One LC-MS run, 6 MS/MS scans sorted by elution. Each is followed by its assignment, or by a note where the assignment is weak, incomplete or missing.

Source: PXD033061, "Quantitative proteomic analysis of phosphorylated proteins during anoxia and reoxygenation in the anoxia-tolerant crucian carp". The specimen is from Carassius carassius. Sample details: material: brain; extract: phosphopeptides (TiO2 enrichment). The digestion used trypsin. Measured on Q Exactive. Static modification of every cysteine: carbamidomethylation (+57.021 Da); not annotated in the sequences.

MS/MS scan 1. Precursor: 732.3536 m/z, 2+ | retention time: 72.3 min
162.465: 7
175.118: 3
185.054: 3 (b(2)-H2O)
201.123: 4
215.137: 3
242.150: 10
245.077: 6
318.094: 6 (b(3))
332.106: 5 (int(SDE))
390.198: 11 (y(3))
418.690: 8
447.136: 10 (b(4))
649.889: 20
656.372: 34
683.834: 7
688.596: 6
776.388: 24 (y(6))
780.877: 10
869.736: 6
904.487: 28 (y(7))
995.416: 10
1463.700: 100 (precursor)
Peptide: DSDELKSWINEK (90%)
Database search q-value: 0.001 | Measured neutral mass: 1462.693 Da

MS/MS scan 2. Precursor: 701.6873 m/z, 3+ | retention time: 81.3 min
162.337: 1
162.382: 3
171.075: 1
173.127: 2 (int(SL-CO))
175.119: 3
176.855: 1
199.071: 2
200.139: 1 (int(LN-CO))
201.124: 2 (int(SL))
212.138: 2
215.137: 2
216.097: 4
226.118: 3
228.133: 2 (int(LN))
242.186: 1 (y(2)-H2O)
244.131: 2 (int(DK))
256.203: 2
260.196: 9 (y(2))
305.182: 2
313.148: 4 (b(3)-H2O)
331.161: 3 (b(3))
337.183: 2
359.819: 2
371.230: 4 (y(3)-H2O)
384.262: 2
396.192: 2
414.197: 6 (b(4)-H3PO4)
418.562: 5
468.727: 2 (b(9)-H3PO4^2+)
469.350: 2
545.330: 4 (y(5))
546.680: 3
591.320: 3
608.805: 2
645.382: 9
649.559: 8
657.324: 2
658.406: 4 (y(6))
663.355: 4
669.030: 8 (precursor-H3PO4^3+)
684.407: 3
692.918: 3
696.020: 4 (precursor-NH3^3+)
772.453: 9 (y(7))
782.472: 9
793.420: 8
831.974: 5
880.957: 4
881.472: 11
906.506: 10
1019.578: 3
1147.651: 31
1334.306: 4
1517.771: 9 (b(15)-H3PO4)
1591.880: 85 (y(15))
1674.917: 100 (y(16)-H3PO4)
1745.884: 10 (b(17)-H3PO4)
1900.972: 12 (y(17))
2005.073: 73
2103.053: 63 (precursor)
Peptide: SDKT[Phospho]PDRGPPSLNLGVELK (75%); or S[Phospho]DKTPDRGPPSLNLGVELK (25%)
These differ only in where the modification sits.
Measured neutral mass: 2102.040 Da

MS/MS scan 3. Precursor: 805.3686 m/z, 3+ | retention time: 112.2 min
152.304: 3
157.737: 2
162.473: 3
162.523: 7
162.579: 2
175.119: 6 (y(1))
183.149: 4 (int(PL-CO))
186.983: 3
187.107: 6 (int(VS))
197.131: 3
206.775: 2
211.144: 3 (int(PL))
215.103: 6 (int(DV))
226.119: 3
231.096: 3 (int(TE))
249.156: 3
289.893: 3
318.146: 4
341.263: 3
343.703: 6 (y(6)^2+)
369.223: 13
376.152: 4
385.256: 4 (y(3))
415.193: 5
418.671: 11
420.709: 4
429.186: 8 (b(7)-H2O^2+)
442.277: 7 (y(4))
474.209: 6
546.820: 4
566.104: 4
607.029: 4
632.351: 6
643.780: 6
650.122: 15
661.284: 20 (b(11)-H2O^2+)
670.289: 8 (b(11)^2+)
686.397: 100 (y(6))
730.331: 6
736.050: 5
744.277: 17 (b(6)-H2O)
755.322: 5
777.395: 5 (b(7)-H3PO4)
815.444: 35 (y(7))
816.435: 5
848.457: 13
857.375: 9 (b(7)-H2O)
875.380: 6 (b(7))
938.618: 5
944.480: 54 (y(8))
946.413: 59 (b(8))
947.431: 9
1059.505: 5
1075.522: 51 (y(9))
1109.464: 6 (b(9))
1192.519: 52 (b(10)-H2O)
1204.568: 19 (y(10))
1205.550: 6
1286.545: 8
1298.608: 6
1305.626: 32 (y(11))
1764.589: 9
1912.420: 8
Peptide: RHS[Phospho]DVSLAYTEMEEPFGPLR (85%); or RHSDVS[Phospho]LAYTEMEEPFGPLR (10%)
These differ only in where the modification sits.
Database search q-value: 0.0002 | Measured neutral mass: 2413.084 Da

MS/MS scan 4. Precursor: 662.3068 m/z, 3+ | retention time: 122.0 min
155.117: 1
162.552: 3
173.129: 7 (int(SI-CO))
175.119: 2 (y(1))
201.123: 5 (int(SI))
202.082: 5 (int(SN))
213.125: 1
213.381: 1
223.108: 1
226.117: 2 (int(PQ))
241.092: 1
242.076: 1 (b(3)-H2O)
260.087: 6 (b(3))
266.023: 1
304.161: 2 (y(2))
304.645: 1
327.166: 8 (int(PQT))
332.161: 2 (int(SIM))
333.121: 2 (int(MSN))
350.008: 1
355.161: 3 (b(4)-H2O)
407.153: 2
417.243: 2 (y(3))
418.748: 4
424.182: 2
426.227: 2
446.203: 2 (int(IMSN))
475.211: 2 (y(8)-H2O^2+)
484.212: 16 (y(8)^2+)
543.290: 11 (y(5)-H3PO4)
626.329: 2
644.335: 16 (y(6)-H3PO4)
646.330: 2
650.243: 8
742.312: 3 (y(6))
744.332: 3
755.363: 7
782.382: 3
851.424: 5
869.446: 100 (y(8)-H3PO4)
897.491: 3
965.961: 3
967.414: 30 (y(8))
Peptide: GDSISIMSNLPQTGS[Phospho]LER (80%); or GDSISIMSNLPQT[Phospho]GSLER (5%)
These differ only in where the modification sits.
Measured neutral mass: 1983.899 Da

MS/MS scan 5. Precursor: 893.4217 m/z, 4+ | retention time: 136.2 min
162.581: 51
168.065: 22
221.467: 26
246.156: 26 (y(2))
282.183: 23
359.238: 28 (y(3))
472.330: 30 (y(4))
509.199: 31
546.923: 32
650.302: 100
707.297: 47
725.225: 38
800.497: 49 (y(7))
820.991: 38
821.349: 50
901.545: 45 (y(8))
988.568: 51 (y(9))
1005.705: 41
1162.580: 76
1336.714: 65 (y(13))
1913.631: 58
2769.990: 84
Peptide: CRS[Phospho]QEDLLDGLKEMQHDVSSSSSTSQLLLAR (55%)
Measured neutral mass: 3569.658 Da

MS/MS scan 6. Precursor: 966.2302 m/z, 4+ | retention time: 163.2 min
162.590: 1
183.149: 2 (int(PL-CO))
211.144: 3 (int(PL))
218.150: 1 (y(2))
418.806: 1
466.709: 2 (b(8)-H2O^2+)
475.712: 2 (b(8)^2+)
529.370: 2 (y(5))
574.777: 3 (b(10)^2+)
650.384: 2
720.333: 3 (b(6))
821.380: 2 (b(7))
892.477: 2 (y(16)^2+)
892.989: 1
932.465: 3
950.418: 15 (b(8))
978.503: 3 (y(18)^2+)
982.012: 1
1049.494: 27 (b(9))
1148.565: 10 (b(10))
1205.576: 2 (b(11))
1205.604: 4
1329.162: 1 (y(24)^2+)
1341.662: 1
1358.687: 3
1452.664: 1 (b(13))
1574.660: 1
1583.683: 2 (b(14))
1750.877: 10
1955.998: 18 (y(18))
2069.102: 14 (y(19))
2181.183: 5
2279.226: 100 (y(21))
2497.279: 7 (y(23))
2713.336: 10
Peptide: DGRDYITEVVGCSMPLIGDQQDEDRALIADIVVAK (90%)
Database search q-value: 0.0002 | Measured neutral mass: 3860.892 Da